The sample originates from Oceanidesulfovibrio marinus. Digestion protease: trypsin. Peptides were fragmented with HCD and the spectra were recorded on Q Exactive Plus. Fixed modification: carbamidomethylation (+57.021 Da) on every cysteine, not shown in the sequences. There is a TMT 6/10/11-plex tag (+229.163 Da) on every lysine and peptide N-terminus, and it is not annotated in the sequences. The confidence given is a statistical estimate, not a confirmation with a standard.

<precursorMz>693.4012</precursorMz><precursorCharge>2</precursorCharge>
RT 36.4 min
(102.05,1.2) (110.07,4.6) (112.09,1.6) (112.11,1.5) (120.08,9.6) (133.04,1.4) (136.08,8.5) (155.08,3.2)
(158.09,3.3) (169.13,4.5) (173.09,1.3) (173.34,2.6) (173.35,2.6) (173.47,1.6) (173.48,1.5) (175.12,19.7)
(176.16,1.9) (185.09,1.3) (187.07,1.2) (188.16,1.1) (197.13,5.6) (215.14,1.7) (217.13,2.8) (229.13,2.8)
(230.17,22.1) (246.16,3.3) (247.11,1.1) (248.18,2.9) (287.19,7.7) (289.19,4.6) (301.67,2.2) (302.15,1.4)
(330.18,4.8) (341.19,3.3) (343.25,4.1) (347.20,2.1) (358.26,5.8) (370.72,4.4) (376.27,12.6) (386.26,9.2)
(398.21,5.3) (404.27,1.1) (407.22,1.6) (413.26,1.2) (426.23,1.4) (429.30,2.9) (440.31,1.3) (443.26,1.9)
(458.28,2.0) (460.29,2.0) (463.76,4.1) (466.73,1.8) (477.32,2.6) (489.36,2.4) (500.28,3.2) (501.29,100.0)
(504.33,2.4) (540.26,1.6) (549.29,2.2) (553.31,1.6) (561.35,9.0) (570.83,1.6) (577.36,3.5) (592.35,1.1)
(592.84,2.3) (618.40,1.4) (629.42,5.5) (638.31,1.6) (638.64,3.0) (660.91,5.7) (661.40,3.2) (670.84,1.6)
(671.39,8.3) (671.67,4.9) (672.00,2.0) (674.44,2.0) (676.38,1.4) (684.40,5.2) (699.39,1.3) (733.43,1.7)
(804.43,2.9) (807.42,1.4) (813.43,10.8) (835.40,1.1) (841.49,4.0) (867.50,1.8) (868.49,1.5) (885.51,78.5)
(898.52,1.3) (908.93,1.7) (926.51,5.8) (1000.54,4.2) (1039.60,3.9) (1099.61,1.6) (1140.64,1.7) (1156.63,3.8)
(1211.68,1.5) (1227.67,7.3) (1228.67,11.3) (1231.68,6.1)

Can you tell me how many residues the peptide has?
11 residues long.

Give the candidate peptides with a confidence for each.
GVDPTNILTAR
ID confidence: 99%

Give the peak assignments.
175.12 (y1) | 246.16 (y2) | 347.20 (y3) | 460.29 (y4) | 885.51 (y8) | 443.26 (y8++) | 1000.54 (y9) | 1099.61 (y10) | 287.19 (b1) | 386.26 (b2) | 501.29 (b3) | 699.39 (b5) | 813.43 (b6) | 926.51 (b7) | 1039.60 (b8) | 1140.64 (b9) | 1211.68 (b10) | 158.09 (y1-NH3) | 229.13 (y2-NH3) | 330.18 (y3-NH3) | 867.50 (y8-H2O) | 868.49 (y8-NH3) | 358.26 (a2) | 671.39 (a5) | 898.52 (a7) | 684.40 (p-H2O++) | 155.08 (internal-TA-H2O) | 173.09 (internal-TA) | 197.13 (internal-LT-H2O) | 215.14 (internal-LT) | 426.23 (internal-PTNI) | 112.09 (imm(R-NH3)) | 230.17 (intact tag)

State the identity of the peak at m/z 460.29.
The ion y4 gives the peak at m/z 460.29; it corresponds to the last 4 residues (LTAR), charge 1+.

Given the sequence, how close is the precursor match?
Calculated m/z: 693.4011; error: +0.1 ppm.

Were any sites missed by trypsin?
Missed cleavages: none.